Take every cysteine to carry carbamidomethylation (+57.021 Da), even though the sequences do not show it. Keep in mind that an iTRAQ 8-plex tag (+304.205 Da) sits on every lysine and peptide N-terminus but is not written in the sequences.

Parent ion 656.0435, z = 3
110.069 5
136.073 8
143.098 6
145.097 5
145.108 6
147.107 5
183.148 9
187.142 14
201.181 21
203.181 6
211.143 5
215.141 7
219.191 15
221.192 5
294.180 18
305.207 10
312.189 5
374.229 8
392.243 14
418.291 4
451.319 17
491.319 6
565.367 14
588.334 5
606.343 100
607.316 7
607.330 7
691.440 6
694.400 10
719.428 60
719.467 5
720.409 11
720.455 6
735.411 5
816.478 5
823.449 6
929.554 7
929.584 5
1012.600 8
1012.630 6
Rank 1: SVDLPLTLEENK (confidence 99%)
Mods: only the fixed ones | Formula: C73[13C]14H148N20[15N]2O28 | Intensity explained: 58% | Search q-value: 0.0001 | Neutral mass: 1965.109 Da | Order not shown by the fragments: T7-L8
Peak assignments:
451.319 y1
565.367 y2
694.400 y3
823.449 y4
392.243 b1
491.319 b2
606.343 b3
719.428 b4
816.478 b5
929.554 b6
588.334 b3-H2O
1012.600 b7-H2O
183.148 LP-CO internal
211.143 LP internal
215.141 LT internal

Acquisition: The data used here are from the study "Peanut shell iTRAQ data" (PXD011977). Sample from Arachis hypogaea. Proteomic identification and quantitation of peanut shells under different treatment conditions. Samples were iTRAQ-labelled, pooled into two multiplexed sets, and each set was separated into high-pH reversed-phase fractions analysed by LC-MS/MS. Conditions of this sample: run type: fraction series; material: shell; extract: high-pH reversed-phase peptide fraction; itraq channels: mixed treatment conditions. Protease for the digest: trypsin. Instrument = TripleTOF 5600.